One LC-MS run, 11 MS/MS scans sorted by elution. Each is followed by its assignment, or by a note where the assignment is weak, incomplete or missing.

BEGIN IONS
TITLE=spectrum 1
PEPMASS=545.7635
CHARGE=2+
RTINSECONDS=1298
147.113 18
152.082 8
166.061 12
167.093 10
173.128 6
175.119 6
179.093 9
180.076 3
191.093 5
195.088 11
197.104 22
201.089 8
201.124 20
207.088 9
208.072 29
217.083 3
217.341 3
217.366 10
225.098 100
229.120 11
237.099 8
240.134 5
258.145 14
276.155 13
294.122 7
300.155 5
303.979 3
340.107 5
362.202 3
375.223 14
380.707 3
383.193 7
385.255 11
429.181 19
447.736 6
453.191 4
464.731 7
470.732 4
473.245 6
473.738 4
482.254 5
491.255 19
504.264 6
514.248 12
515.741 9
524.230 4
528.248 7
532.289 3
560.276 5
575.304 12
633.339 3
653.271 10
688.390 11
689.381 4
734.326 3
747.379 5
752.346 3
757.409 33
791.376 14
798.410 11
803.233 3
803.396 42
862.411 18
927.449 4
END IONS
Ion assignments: 175.119 is y1; 385.255 is y3; 532.289 is y4; 633.339 is y5; 747.379 is y6; 862.411 is y7; 229.120 is b2; 798.410 is y7-CH4SO; 927.449 is y8-CH4SO; 201.124 is a2
Proposed peptide: VEDNTM[Oxidation]PIR 0.90
Calculated mass: 1089.5125 Da; Precursor mass error: -0.0 ppm; Intensity explained: 13%; Bond coverage: 6 of 8; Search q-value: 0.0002; Neutral mass: 1089.512 Da

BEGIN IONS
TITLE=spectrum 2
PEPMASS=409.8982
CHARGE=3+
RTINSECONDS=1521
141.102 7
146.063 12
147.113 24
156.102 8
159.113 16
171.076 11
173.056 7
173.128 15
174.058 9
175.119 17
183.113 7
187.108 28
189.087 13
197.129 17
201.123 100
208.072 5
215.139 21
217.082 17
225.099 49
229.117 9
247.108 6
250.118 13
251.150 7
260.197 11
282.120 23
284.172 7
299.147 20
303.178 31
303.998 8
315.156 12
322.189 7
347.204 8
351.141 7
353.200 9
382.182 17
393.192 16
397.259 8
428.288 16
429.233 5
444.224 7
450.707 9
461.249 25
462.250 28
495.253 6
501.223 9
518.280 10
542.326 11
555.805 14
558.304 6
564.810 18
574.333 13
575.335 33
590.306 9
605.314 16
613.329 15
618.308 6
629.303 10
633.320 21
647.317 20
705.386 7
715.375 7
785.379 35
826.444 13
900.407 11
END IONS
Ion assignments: 175.119 is y1; 303.178 is y2; 429.233 is y7 2+; 564.810 is y10 2+; 555.805 is y10-H2O 2+; 518.280 is b10-H2O 2+
Proposed peptide: VGTISPVRDQR 0.90
Calculated mass: 1226.6731 Da; Precursor mass error: -0.3 ppm; Intensity explained: 10%; Bond coverage: 4 of 10; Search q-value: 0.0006; Neutral mass: 1226.673 Da

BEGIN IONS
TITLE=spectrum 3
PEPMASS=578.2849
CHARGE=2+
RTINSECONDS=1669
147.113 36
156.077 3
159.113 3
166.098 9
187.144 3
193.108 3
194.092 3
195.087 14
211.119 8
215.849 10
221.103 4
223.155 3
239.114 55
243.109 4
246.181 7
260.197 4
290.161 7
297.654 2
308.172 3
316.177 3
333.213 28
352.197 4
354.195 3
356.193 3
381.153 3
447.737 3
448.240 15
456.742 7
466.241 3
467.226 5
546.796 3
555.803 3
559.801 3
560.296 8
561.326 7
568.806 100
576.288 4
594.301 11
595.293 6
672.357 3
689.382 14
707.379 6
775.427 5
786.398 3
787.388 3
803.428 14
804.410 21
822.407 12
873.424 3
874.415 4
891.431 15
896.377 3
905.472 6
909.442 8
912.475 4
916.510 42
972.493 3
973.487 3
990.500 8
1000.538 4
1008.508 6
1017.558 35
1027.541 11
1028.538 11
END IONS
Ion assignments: 147.113 is y1; 260.197 is y2; 775.427 is y7; 912.475 is y8; 456.742 is y8 2+; 381.153 is b3; 896.377 is b8; 447.737 is y8-H2O 2+
Proposed peptide: DQHSGLEEIK 0.90
Calculated mass: 1154.5568 Da; Precursor mass error: -1.3 ppm; Intensity explained: 10%; Bond coverage: 4 of 9; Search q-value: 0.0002; Neutral mass: 1154.555 Da
Likely interfering peptide: HTLNQIDSVK [z=2] - 239.114 is b2; 246.181 is y2; 333.213 is y3; 352.197 is b3; 448.240 is y4; 466.241 is b4; 561.326 is y5; 594.301 is b5; 689.382 is y6; 707.379 is b6; 803.428 is y7; 822.407 is b7; 909.442 is b8; 916.510 is y8; 1008.508 is b9; 1017.558 is y9

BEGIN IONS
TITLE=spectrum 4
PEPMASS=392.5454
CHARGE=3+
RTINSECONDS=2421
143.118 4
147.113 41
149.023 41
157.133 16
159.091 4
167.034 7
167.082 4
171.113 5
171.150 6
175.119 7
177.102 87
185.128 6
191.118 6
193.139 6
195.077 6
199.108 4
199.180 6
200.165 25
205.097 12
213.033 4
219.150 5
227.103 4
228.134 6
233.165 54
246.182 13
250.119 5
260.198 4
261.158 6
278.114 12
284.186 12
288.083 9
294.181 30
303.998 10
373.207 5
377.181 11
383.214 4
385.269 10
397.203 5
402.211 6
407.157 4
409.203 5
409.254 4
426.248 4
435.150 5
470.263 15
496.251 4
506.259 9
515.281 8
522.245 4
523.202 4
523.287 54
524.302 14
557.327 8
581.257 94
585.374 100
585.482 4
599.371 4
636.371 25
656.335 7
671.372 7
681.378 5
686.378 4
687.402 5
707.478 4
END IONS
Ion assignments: 147.113 is y1; 373.207 is y3; 470.263 is y4; 656.335 is y5; 397.203 is y6 2+; 496.251 is y8 2+; 185.128 is b2; 402.211 is b7 2+; 506.259 is b9-H2O 2+; 157.133 is a2; 159.091 is immonium W
Proposed peptide: LAPTHWPPEK 0.90
Calculated mass: 1174.6135 Da; Precursor mass error: +0.7 ppm; Intensity explained: 13%; Bond coverage: 6 of 9; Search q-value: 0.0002; Neutral mass: 1174.614 Da

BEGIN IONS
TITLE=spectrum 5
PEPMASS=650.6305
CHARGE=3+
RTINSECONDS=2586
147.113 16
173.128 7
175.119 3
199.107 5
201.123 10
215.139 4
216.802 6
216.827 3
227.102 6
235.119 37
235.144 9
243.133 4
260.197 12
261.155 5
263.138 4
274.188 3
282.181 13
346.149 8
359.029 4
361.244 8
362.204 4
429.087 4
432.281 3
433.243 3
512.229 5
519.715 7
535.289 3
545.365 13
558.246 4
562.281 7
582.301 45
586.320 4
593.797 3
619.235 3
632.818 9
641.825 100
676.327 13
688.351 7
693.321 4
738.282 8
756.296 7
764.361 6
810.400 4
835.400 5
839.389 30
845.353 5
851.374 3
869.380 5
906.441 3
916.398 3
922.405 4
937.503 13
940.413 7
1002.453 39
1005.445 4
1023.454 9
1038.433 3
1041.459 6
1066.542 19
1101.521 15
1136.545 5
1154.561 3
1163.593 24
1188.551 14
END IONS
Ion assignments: 147.113 is y1; 261.155 is y3; 562.281 is y6; 693.321 is y7; 764.361 is y8; 835.400 is y9; 906.441 is y10; 845.353 is b7; 916.398 is b8; 558.246 is b10 2+; 756.296 is b6-H2O
Proposed peptide: KEEEEEAAQAAAMATEGGK 0.90
Calculated mass: 1948.8684 Da; Precursor mass error: +0.7 ppm; Intensity explained: 10%; Bond coverage: 9 of 18; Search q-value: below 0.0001; Neutral mass: 1948.870 Da
Likely interfering peptide: ISVYYNEATGGK [z=2] - 201.123 is b2; 362.204 is y4; 433.243 is y5; 676.327 is y7; 839.389 is y8; 1002.453 is y9; 1101.521 is y10; 1188.551 is y11

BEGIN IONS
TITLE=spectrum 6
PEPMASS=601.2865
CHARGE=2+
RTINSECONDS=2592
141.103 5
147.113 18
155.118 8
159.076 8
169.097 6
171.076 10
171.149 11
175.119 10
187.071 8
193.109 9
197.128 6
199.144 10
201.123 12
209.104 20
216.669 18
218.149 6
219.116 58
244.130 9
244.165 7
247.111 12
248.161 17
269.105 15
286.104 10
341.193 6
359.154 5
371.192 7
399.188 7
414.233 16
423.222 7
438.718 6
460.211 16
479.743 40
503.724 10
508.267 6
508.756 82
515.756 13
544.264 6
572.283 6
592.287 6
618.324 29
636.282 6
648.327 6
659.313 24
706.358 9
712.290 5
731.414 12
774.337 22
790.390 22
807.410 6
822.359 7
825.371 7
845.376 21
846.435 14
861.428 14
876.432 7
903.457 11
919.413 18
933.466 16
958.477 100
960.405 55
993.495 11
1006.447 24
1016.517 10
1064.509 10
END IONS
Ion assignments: 147.113 is y1; 248.161 is y2; 933.466 is y7; 1064.509 is y8; 269.105 is b2; 712.290 is b5; 825.371 is b6; 592.287 is p-H2O 2+
Proposed peptide: HMQEWLETK 0.90
Calculated mass: 1200.5597 Da; Precursor mass error: -1.1 ppm; Intensity explained: 9%; Bond coverage: 6 of 8; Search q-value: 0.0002; Neutral mass: 1200.558 Da
Likely interfering peptide: SGVDADSSYFR [z=2] - 175.119 is y1; 244.130 is b3; 359.154 is b4; 572.283 is y4; 659.313 is y5; 774.337 is y6; 845.376 is y7; 960.405 is y8

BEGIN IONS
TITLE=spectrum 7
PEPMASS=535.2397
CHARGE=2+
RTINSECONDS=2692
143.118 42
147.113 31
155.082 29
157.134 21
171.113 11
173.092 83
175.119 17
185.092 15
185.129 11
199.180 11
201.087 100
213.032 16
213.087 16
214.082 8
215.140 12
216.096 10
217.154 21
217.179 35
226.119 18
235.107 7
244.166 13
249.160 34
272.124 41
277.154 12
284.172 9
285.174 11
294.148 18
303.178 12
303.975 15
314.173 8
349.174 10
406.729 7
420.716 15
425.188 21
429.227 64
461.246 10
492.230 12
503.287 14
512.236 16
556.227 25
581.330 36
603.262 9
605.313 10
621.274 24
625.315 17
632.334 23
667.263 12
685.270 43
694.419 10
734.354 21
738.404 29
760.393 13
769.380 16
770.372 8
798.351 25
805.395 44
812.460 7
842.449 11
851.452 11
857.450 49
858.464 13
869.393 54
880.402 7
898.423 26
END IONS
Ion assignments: 147.113 is y1; 294.148 is y2; 425.188 is y3; 556.227 is y4; 685.270 is y5; 798.351 is y6; 869.393 is y7; 201.087 is b2; 272.124 is b3; 492.230 is y4-CH4SO; 621.274 is y5-CH4SO; 667.263 is y5-H2O; 734.354 is y6-CH4SO; 805.395 is y7-CH4SO; 173.092 is a2; 314.173 is internal EAL
Proposed peptide: AEALEMMM[Oxidation]K 0.95
Calculated mass: 1068.4654 Da; Precursor mass error: -0.5 ppm; Intensity explained: 40%; Bond coverage: 7 of 8; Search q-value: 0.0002; Neutral mass: 1068.465 Da

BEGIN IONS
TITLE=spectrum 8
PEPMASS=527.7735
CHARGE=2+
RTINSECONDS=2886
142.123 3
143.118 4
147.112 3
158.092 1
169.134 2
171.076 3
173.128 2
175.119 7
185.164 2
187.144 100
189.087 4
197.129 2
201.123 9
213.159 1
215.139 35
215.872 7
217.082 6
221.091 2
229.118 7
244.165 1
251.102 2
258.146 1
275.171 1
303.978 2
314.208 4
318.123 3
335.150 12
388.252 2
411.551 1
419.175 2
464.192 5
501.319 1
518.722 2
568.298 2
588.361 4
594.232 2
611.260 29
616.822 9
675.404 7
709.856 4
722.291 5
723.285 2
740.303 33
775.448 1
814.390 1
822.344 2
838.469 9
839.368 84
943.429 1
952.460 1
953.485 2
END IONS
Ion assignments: 147.112 is y1; 275.171 is y2; 388.252 is y3; 588.361 is y5; 675.404 is y6; 838.469 is y7; 953.485 is y8; 217.082 is b2; 258.146 is y2-NH3; 189.087 is a2
Proposed peptide: TDYSSILQK 0.90
Calculated mass: 1053.5342 Da; Precursor mass error: -1.7 ppm; Intensity explained: 9%; Bond coverage: 7 of 8; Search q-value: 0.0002; Neutral mass: 1053.532 Da
Likely interfering peptide: TIVEFEC[Carbamidomethyl]R [z=2] - 175.119 is y1; 215.139 is b2; 314.208 is b3; 335.150 is y2; 464.192 is y3; 611.260 is y4; 740.303 is y5; 839.368 is y6

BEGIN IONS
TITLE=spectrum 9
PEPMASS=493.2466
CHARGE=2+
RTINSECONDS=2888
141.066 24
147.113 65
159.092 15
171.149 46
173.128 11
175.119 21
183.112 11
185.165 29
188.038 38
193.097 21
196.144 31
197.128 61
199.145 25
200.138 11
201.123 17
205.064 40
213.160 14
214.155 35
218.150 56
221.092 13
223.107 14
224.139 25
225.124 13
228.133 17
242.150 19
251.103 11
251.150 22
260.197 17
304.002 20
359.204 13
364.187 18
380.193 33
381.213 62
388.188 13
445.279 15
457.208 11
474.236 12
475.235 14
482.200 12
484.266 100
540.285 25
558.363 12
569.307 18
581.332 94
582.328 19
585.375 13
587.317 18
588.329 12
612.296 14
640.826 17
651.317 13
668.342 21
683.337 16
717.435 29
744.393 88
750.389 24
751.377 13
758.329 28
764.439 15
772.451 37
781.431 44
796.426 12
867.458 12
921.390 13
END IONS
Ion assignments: 147.113 is y1; 540.285 is y4; 668.342 is y5; 781.431 is y6; 205.064 is b2; 651.317 is y5-NH3; 717.435 is y6-CH4SO; 141.066 is b2-CH4SO
Proposed peptide: GM[Oxidation]LQFM[Oxidation]VK 0.90
Calculated mass: 984.4773 Da; Precursor mass error: +1.4 ppm; Intensity explained: 16%; Bond coverage: 4 of 7; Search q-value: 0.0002; Neutral mass: 984.479 Da

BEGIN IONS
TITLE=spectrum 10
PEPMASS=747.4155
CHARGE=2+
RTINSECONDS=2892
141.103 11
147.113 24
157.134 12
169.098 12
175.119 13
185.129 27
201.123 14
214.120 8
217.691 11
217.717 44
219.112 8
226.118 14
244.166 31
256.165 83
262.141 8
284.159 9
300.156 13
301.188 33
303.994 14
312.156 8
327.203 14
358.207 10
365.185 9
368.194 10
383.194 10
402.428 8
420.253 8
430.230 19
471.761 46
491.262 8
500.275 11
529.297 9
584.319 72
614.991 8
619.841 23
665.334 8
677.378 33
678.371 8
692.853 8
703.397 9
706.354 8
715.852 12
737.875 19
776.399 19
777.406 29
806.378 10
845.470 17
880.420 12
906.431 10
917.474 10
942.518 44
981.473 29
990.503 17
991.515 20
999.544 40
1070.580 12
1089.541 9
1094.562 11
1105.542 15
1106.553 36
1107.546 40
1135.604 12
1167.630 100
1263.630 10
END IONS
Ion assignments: 175.119 is y1; 677.378 is y7; 845.470 is y9; 942.518 is y10; 471.761 is y10 2+; 999.544 is y11; 500.275 is y11 2+; 1070.580 is y12; 1167.630 is y13; 584.319 is y13 2+; 619.841 is y14 2+; 185.129 is b2; 256.165 is b3; 327.203 is b4; 157.134 is a2; 141.103 is internal AP-CO; 169.098 is internal AP; 226.118 is internal PAG; 491.262 is internal PAGPPA
Proposed peptide: ALAAPAGPPAPGPPGPR 0.99
Calculated mass: 1492.8150 Da; Precursor mass error: +0.9 ppm; Intensity explained: 47%; Bond coverage: 9 of 16; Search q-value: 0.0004; Neutral mass: 1492.816 Da

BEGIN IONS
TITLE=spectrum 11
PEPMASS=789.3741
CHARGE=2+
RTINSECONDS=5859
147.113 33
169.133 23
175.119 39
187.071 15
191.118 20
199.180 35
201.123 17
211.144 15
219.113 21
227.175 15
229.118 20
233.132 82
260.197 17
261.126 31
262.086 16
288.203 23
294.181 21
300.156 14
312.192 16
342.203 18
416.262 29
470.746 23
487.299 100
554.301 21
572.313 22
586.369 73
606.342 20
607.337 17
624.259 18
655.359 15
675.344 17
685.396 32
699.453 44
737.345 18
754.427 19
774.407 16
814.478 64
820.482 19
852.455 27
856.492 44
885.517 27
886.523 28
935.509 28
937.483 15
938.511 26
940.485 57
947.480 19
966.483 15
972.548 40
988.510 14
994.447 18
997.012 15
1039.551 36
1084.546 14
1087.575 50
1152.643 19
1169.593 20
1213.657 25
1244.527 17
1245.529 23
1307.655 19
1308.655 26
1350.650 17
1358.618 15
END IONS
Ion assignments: 147.113 is y1; 1169.593 is y10; 262.086 is b2
Proposed peptide: M[Oxidation]NFSDFLTVMTQK 0.50
Neutral mass: 1576.734 Da
Likely interfering peptide: M[Oxidation]LPTIIADNAGYDSADLVAQLR [z=3] - 175.119 is y1; 261.126 is b2; 288.203 is y2; 416.262 is y3; 487.299 is y4; 572.313 is b5; 586.369 is y5; 685.396 is b6; 699.453 is y6; 814.478 is y7; 885.517 is y8; 972.548 is y9; 1087.575 is y10; 1307.655 is y12

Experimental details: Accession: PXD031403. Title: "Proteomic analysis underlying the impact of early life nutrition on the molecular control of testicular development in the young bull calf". Sample from Bos taurus. Sample details: material: testes parenchyma. Digestion was done with trypsin. Instrument = Q Exactive; fragmentation = HCD.